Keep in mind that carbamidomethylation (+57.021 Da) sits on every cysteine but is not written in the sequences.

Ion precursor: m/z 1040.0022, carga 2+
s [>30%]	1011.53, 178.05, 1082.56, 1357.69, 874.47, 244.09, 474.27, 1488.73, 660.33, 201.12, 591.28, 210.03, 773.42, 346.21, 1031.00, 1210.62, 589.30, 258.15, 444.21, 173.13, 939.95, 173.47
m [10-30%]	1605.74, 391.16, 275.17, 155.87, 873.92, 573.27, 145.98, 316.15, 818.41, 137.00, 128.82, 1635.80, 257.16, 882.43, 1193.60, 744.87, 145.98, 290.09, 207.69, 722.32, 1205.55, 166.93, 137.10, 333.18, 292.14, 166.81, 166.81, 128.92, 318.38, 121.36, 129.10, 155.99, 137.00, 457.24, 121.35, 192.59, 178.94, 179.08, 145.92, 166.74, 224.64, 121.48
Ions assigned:
| m/z | ion |
|---|---|
| 275.17 | y2 +QK |
| 346.21 | y3 +A |
| 474.27 | y4 +Q |
| 589.30 | y5 +D |
| 660.33 | y6 +A |
| 773.42 | y7 +L |
| 874.47 | y8 +T |
| 1011.53 | y9 +H |
| 1082.56 | y10 +A |
| 1210.62 | y11 +Q |
| 1357.69 | y12 +F |
| 1488.73 | y13 +M |
| 744.87 | y13++ |
| 1635.80 | y14 +F |
| 818.41 | y14++ |
| 882.43 | y15++ +Q |
| 939.95 | y16++ +D |
| 201.12 | b2 +SL |
| 316.15 | b3 +D |
| 444.21 | b4 +Q |
| 591.28 | b5 +F |
| 722.32 | b6 +M |
| 1205.55 | b10 |
| 1605.74 | b14 |
| 129.10 | y1-H2O |
| 257.16 | y2-H2O |
| 258.15 | y2-NH3 |
| 457.24 | y4-NH3 |
| 1193.60 | y11-NH3 |
| 873.92 | y15-NH3++ |
| 573.27 | b5-H2O |
| 173.13 | a2 |
| 1031.00 | p-H2O++ |
| 244.09 | DQ internal |
| 391.16 | DQF internal |
Suggested sequence: SLDQFMFQAHTLADQAQK (confident)
Modifications: none | Molecular formula: C91H139N25O29S | Theoretical neutral mass: 2077.9891 Da | Intensity explained: 65% | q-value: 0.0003 | Protein match: Putative hydroxylamine oxidoreductase hao (hao_2, A0A2C9CG41) | Position in protein: 393-410 | Taxon: Kuenenia stuttgartiensis | Neutral mass: 2077.990 Da

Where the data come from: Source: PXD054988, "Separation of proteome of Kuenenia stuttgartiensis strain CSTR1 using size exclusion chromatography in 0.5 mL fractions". The sample under study is from Candidatus Kuenenia stuttgartensis. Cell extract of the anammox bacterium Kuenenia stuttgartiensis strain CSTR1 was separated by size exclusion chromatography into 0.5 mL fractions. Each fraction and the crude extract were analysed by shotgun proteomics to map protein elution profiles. The sample: run type: fraction series; strain: CSTR1; material: cell extract; extract: size exclusion fraction F3 (0.5 mL); fraction: F3. Digestion of the proteins employed trypsin. Tandem mass spectra were obtained on Orbitrap Fusion by means of HCD fragmentation.